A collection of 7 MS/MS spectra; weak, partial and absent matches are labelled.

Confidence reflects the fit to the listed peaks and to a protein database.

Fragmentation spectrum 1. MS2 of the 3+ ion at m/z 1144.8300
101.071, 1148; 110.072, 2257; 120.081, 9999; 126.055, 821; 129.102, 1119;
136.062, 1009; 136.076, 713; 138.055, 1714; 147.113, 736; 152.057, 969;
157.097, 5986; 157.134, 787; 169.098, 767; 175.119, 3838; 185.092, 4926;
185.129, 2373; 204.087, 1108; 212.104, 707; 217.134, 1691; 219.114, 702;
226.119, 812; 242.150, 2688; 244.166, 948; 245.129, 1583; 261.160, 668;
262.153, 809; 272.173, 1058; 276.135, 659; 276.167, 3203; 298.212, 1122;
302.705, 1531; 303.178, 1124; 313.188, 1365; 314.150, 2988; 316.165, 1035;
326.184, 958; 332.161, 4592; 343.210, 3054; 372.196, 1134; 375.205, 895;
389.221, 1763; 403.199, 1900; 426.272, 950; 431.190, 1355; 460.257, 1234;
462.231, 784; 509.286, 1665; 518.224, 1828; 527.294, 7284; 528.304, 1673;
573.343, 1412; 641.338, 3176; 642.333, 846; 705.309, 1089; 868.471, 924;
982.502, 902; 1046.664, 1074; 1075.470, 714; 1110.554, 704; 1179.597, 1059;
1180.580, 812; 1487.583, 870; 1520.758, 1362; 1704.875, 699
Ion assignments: 175.119 [y1]; 343.210 [y3]; 527.294 [y5]; 641.338 [y6]; 868.471 [y8]; 982.502 [y9]; 1110.554 [y10]; 185.092 [b2]; 332.161 [b3]; 403.199 [b4]; 518.224 [b5]; 326.184 [y3-NH3]; 509.286 [y5-H2O]; 1179.597 [y11-H3PO4]; 1520.758 [y15-H3PO4]; 1704.875 [y17-H3PO4]; 314.150 [b3-H2O]; 157.097 [a2]; 375.205 [a4]; 157.134 [int LA-CO]; 169.098 [int PA]; 185.129 [int LA]; 212.104 [int NP]; 217.134 [int PF-CO]; 219.114 [int FA]; 242.150 [int ALG]; 245.129 [int PF]; 298.212 [int LAL]; 316.165 [int PFA]; 431.190 [int PFAD]; 101.071 [Q immonium]; 110.072 [H immonium]; 120.081 [F immonium]; 136.076 [Y immonium]
Best hit: SPFADGTS[Phospho]NGSYDHLALGGNLS[Phospho]QNNLNPSPAR picked at isotope +1
Chance of being right: 35%
Other candidates: SPFADGTSNGS[Phospho]YDHLALGGNLS[Phospho]QNNLNPSPAR picked at isotope +1 20%; SPFADGT[Phospho]SNGSYDHLALGGNLS[Phospho]QNNLNPSPAR picked at isotope +1 15%; SPFADGTSNGSY[Phospho]DHLALGGNLS[Phospho]QNNLNPSPAR picked at isotope +1 10%
The fragments leave the site open.
Protein's organism: Neurospora crassa

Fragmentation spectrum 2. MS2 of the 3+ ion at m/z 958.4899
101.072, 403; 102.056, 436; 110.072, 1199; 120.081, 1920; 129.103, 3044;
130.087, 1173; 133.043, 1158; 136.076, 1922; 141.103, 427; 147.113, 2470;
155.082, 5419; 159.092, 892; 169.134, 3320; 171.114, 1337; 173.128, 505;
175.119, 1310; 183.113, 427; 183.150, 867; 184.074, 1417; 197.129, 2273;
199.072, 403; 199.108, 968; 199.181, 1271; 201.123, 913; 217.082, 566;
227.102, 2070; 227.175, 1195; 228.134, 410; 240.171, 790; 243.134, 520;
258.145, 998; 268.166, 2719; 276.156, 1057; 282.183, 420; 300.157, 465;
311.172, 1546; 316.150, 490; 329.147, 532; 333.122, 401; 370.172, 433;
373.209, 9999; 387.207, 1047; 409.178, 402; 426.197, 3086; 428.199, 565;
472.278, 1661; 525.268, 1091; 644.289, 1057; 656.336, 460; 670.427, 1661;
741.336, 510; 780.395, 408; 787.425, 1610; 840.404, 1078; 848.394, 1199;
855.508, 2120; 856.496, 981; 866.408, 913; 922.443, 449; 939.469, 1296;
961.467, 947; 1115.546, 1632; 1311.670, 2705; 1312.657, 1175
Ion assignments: 147.113 [y1]; 276.156 [y2]; 373.209 [y3]; 472.278 [y4]; 787.425 [y7]; 1311.670 [y12]; 656.336 [y12++]; 227.175 [b2]; 387.207 [b3]; 866.408 [b8]; 129.103 [y1-H2O]; 130.087 [y1-NH3]; 258.145 [y2-H2O]; 848.394 [b8-H2O]; 199.181 [a2]; 268.166 [int PGL]; 311.172 [int PVN]; 316.150 [int VSE]; 329.147 [int VND]; 333.122 [int C[Carbamidomethyl]AT]; 426.197 [int PVND]; 525.268 [int PVNDV]; 102.056 [E immonium]; 133.043 [C(cam) immonium]; 136.076 [Y immonium]
Best hit: ILC[Carbamidomethyl]ATGYSLVSEPGLPVNDVSEVVPEK picked at isotope +1
Chance of being right: 90%
Modifications: carbamidomethylation on C3
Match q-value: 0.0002
Protein's organism: Neurospora crassa

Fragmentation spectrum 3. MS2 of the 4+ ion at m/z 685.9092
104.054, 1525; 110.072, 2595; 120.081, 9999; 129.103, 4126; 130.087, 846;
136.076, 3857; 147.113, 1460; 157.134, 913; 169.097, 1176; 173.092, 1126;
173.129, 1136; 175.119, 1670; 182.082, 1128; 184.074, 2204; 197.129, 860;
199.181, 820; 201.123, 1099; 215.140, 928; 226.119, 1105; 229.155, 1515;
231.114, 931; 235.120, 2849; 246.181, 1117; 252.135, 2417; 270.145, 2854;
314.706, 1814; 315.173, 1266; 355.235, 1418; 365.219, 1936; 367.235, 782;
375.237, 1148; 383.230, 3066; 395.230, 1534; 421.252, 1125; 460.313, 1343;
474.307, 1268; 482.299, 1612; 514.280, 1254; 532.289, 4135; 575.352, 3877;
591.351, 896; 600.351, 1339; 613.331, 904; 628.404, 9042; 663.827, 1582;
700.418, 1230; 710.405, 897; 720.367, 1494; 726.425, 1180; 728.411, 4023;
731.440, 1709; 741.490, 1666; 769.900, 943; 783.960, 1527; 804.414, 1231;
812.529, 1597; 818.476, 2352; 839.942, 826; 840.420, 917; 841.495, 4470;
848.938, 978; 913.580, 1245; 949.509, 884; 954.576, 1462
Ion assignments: 147.113 [y1]; 246.181 [y2]; 460.313 [y4]; 628.404 [y6]; 314.706 [y6++]; 741.490 [y7]; 812.529 [y8]; 913.580 [y9]; 235.120 [b2]; 532.289 [b5]; 315.173 [b6++]; 728.411 [b7]; 841.495 [b8]; 421.252 [b8++]; 954.576 [b9]; 783.960 [b15++]; 129.103 [y1-H2O]; 130.087 [y1-NH3]; 229.155 [y2-NH3]; 514.280 [b5-H2O]; 710.405 [b7-H2O]; 700.418 [a7]; 169.097 [int PA]; 173.092 [int TA]; 173.129 [int SI-CO]; 197.129 [int PV]; 201.123 [int SI]; 215.140 [int TL]; 252.135 [int PAT-H2O]; 270.145 [int PAT]; 383.230 [int TALP]; 395.230 [int PPSI]; 482.299 [int PATLV]; 591.351 [int PPSIPV]; 110.072 [H immonium]; 120.081 [F immonium]
Best hit: HPPSIPVLIAANKLDLFTALPATLVK picked at isotope +1
Chance of being right: 98%
Modifications: none
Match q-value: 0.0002
Protein's organism: Neurospora crassa

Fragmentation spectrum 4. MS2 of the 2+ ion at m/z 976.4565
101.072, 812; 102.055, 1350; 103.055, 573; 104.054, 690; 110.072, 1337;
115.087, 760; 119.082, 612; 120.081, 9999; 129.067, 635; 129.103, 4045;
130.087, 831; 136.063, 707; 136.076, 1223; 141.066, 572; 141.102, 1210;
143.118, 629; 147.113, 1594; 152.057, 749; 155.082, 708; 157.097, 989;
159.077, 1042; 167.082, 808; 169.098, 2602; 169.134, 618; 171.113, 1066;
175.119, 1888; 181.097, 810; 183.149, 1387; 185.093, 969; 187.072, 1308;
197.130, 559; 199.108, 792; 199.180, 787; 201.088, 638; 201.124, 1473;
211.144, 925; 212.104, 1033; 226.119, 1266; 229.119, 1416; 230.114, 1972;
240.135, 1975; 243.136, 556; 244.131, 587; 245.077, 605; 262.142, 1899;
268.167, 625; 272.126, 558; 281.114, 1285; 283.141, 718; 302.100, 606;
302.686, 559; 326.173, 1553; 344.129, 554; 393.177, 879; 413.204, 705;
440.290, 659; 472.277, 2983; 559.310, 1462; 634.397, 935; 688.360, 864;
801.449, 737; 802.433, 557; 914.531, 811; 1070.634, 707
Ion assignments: 175.119 [y1]; 688.360 [y6]; 801.449 [y7]; 914.531 [y8]; 1070.634 [y9]; 199.108 [b2]; 181.097 [b2-H2O]; 171.113 [a2]; 102.055 [E immonium]; 136.076 [Y immonium]
Best hit: TPS[Phospho]IYS[Phospho]ARLIEVTSPR picked at isotope +2
Chance of being right: 20%
Other candidates: T[Phospho]PS[Phospho]IYSARLIEVTSPR picked at isotope +2 15%; TPS[Phospho]IY[Phospho]SARLIEVTSPR picked at isotope +2 15%; T[Phospho]PSIYS[Phospho]ARLIEVTSPR picked at isotope +2 15%
The fragments leave the site open.

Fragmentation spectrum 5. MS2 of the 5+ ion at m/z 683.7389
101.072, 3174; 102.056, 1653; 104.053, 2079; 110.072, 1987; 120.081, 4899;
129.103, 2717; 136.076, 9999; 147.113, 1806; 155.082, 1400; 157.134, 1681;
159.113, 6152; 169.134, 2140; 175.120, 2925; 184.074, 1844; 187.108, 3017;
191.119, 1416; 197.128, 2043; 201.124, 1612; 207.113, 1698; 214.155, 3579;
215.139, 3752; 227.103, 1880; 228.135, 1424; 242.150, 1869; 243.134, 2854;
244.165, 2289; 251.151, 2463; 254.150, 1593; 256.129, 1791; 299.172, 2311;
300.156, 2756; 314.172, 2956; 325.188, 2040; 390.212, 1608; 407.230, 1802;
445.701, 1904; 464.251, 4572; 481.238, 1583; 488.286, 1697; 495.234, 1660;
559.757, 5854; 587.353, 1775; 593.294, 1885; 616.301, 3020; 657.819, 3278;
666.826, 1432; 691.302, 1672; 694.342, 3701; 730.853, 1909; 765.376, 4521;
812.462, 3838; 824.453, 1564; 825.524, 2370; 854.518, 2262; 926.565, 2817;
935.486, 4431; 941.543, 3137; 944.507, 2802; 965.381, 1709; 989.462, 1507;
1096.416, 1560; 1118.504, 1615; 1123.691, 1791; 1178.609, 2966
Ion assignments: 147.113 [y1]; 407.230 [y3]; 464.251 [y4]; 593.294 [y5]; 694.342 [y6]; 765.376 [y7]; 935.486 [y9]; 251.151 [b2]; 445.701 [b7++]; 989.462 [b8]; 495.234 [b8++]; 1118.504 [b9]; 559.757 [b9++]; 616.301 [b10++]; 666.826 [b11++]; 730.853 [b12++]; 129.103 [y1-H2O]; 657.819 [b11-H2O++]; 242.150 [int GLA]; 299.172 [int VQA]; 101.072 [Q immonium]; 102.056 [E immonium]; 110.072 [H immonium]; 136.076 [Y immonium]
Best hit: LHLDHC[Carbamidomethyl]NVELTQLSDVQAEYLGLATEGPYK picked at isotope +1
Chance of being right: 85%
Other candidates: LHLDHC[Carbamidomethyl]NVELTQLSDVQ[Deamidated]AEYLGLATEGPYK 5%
A deamidated peptide is hard to tell from a heavier isotope of the unmodified one.
Modifications: carbamidomethylation on C6
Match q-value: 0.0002
Protein's organism: Neurospora crassa

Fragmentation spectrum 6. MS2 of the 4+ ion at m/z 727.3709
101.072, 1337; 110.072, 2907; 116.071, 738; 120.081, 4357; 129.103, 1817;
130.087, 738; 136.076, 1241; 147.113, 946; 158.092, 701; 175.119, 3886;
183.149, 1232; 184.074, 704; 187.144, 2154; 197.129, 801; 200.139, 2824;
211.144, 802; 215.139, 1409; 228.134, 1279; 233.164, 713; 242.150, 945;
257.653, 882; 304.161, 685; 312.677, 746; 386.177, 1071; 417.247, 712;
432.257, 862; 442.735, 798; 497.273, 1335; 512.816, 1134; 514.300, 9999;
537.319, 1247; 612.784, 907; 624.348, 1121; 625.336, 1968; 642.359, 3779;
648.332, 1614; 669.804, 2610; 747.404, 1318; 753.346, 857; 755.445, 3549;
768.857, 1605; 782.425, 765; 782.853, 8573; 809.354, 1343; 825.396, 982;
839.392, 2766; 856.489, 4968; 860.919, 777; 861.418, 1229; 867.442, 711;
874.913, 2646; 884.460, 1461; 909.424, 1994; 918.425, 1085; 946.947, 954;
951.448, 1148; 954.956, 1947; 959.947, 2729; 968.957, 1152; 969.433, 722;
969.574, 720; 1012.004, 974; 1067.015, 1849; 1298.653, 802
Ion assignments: 175.119 [y1]; 304.161 [y2]; 417.247 [y3]; 514.300 [y4]; 257.653 [y4++]; 642.359 [y5]; 755.445 [y6]; 856.489 [y7]; 969.574 [y8]; 386.177 [b4]; 809.354 [b7]; 612.784 [b10++]; 669.804 [b11++]; 782.853 [b13++]; 839.392 [b14++]; 874.913 [b15++]; 918.425 [b16++]; 968.957 [b17++]; 158.092 [y1-NH3]; 497.273 [y4-NH3]; 624.348 [y5-H2O]; 625.336 [y5-NH3]; 312.677 [y5-H2O++]; 909.424 [b16-H2O++]; 959.947 [b17-H2O++]; 1067.015 [b19-H2O++]; 183.149 [int PI-CO]; 187.144 [int TL-CO]; 197.129 [int TL-H2O]; 211.144 [int PI]; 215.139 [int TL]; 242.150 [int LQ]; 101.072 [Q immonium]; 120.081 [F immonium]
Best hit: GGRDFFEVC[Carbamidomethyl]RNPEIASTLTLQPIER picked at isotope +1
Chance of being right: 99%
Modifications: carbamidomethylation on C9
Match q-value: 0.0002
Protein's organism: Neurospora crassa

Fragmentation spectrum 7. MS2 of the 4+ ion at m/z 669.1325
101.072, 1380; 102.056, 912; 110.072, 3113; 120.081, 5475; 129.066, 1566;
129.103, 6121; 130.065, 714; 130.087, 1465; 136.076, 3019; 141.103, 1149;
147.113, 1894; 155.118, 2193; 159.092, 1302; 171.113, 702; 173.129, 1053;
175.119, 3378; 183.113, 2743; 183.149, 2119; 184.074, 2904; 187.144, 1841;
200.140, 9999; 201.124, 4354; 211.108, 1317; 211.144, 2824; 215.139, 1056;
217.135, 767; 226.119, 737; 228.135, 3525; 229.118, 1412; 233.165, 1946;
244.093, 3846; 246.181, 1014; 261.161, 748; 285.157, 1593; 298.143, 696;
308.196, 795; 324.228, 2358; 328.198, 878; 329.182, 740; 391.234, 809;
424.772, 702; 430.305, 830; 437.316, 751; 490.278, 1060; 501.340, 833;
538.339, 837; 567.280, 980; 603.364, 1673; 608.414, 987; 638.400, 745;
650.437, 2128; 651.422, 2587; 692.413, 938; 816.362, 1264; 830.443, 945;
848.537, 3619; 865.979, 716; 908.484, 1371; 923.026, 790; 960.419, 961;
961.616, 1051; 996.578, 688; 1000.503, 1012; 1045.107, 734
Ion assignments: 147.113 [y1]; 246.181 [y2]; 430.305 [y4]; 501.340 [y5]; 638.400 [y6]; 848.537 [y8]; 424.772 [y8++]; 961.616 [y9]; 996.578 [y18++]; 1045.107 [y19++]; 228.135 [b2]; 285.157 [b3]; 129.103 [y1-H2O]; 130.087 [y1-NH3]; 211.108 [b2-NH3]; 567.280 [b6-NH3]; 200.140 [a2]; 244.093 [int GAD]; 308.196 [int LPP]; 324.228 [int LPL]; 490.278 [int PLHAA]; 603.364 [int PLHAAI]; 102.056 [E immonium]; 110.072 [H immonium]; 136.076 [Y immonium]
Best hit: NLGADLPPLTYEDLAKLPLHAAIVK picked at isotope +1
Chance of being right: 90%
Modifications: none
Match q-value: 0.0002
Protein's organism: Neurospora crassa

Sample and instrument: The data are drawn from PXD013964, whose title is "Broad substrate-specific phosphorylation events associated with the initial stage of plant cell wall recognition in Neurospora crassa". Derived from Neurospora crassa. The sample was digested using trypsin. The measurements were made on Q Exactive.